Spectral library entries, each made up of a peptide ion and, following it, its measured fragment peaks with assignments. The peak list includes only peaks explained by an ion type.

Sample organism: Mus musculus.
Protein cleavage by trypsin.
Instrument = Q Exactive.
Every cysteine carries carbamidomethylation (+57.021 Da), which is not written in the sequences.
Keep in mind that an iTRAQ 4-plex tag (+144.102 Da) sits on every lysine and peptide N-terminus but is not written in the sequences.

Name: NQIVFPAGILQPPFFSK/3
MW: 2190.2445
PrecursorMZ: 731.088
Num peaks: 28
101.071 8 immonium Q
120.081 42 immonium F
145.109 18 intact tag
169.097 6 internal-PA
217.133 18 internal-FP-CO
226.118 26 internal-QP
242.150 12 internal-QI
245.128 13 internal-FP
259.152 6 b1
291.215 61 y1
339.202 7 internal-LQP
378.247 35 y2
385.222 14 y5++
387.211 36 b2
433.748 37 y6++
472.300 16 a3
500.294 58 b3
525.315 32 y3
571.367 6 a4
599.364 100 b4
672.383 22 y4
718.440 11 a5
746.432 94 b5
769.437 54 y5
866.490 92 y6
914.522 8 b7
971.543 37 b8
977.524 14 y7-NH3
Conf.: 0.99